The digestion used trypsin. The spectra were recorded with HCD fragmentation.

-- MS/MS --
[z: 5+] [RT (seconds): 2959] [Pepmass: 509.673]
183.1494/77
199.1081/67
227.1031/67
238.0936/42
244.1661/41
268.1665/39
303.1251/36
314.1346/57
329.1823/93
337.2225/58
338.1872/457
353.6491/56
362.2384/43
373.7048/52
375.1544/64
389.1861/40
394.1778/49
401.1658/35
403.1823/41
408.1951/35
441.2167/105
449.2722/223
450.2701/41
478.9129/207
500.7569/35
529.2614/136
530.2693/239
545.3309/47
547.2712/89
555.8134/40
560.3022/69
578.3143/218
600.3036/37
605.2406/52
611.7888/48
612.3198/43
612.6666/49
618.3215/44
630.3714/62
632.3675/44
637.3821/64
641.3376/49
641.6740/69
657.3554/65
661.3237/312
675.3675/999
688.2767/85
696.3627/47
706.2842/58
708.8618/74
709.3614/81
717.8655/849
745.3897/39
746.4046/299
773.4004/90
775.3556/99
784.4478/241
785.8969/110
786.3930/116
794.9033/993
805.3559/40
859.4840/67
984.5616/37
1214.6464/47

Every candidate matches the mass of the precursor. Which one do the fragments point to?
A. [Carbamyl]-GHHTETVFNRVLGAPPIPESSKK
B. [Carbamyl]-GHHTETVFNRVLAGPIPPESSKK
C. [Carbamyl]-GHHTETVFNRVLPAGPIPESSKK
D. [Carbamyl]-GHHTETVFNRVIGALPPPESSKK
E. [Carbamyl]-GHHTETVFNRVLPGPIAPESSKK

The answer is [Carbamyl]-GHHTETVFNRVLPGPIAPESSKK, option E. Matched b and y ions stand at 20 for A, 20 for B, 20 for C, 20 for D and 25 for E.

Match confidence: firm, 99%
Interpreted peaks: y6 (675.3675); b14++ (794.9033); b12++ (717.8655); y6++ (338.1872); b11++ (661.3237); y7 (746.4046); b14+++ (530.2693); y4 (449.2722); y5 (578.3143); b12+++ (478.9129); int. PESSK (529.2614); b14-NH3++ (786.3930); b14-H2O++ (785.8969); b11+++ (441.2167); y6-H2O++ (329.1823); b6-H2O (688.2767); b12-H2O++ iso1 (709.3614); b12-H2O++ (708.8618); y5-H2O (560.3022); int. PE-CO (199.1081); int. PE (227.1031); y8 (859.4840); y6-H2O (657.3554); b3 (375.1544); b6 (706.2842); int. PES (314.1346); b6++ (353.6491); b5 (605.2406); y7++ (373.7048); b7-H2O++ (394.1778); b10++ (611.7888); y3 (362.2384); b2 (238.0936); b7++ (403.1823); y11++ (555.8134); b7 (805.3559); int. LPG (268.1665); b5++ (303.1251); int. PESS (401.1658); b10+++ (408.1951)